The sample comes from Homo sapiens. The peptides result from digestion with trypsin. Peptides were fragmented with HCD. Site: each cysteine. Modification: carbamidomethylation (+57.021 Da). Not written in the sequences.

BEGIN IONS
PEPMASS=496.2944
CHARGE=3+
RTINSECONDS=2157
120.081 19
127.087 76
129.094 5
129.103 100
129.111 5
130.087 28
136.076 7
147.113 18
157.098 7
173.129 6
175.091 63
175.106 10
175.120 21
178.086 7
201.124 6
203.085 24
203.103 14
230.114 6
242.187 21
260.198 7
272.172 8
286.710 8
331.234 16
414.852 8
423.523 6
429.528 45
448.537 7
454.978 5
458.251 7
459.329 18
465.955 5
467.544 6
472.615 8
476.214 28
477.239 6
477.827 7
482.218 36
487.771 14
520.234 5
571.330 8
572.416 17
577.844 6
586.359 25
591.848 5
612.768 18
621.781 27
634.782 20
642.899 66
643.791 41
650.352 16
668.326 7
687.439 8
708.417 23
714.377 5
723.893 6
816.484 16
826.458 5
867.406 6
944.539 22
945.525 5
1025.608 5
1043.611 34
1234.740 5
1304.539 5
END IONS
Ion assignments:
147.11  y1 +K
260.20  y2 +L
331.23  y3 +A
459.33  y4 +K
572.42  y5 +I
286.71  y5 2+
687.44  y6 +D
816.48  y7 +E
944.54  y8 +Q
1043.61  y9 +V
586.36  y10 2+ +K
642.90  y11 2+ +L
708.42  y12 2+ +M
472.62  y12 3+
203.09  b2 +AM
272.17  b5 2+ +LKV
129.10  y1-H2O
130.09  y1-NH3
242.19  y2-H2O
1025.61  y9-H2O
577.84  y10-NH3 2+
175.09  a2
Suggested sequence: AMLKVQEDIKALK
Estimated confidence: 99%
Explained intensity: 49%
Backbone bonds with an ion: 12 of 12
Source protein: Nucleoporin p58/p45 (NUP58, Q9BVL2)
Protein's organism: Homo sapiens